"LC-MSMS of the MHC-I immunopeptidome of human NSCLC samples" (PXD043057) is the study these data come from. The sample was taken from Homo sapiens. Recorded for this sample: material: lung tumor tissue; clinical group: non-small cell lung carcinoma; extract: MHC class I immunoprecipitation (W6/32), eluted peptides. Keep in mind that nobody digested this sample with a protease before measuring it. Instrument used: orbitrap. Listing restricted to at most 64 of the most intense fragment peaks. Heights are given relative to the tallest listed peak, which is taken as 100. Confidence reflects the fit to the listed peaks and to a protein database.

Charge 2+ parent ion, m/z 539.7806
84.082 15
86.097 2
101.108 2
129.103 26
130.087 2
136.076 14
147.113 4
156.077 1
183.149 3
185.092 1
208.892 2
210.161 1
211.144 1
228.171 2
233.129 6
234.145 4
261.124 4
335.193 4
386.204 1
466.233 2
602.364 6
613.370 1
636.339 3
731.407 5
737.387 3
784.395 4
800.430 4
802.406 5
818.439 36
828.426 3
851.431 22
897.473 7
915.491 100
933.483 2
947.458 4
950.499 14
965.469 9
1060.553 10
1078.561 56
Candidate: YPSEKRGEL (confidence 0.99)
PTMs: none; Monoisotopic mass: 1077.5455 Da; Mass error: +1.1 ppm; Bond coverage: 5 of 8; Source protein: Eukaryotic elongation factor 2 kinase (EEF2K, O00418); Position in protein: 443-451; Taxon: Homo sapiens; Precursor neutral mass: 1077.547 Da
Assignments:
84.082 15 K-17 immonium
86.097 2 L/I immonium
101.108 2 K immonium
129.103 26 none
130.087 2 none
136.076 14 Y immonium
147.113 4 none
156.077 1 none
183.149 3 none
185.092 1 int. PS
208.892 2 none
210.161 1 none
211.144 1 none
228.171 2 none
233.129 6 a2
234.145 4 none
261.124 4 b2
335.193 4 none
386.204 1 none
466.233 2 none
602.364 6 y5
613.370 1 none
636.339 3 none
731.407 5 y6
737.387 3 none
784.395 4 none
800.430 4 y7-18
802.406 5 none
818.439 36 y7
828.426 3 none
851.431 22 none
897.473 7 y8-18
915.491 100 y8
933.483 2 none
947.458 4 b8
950.499 14 none
965.469 9 none
1060.553 10 none
1078.561 56 p
Probable co-eluting peptide: KVNTGLMTSK (2+), giving y1 147.11, b2 228.17, y2 234.15, y3 335.19, y4 466.23, b6 613.37, y6 636.34, y7 737.39, y8 851.43, y9 950.50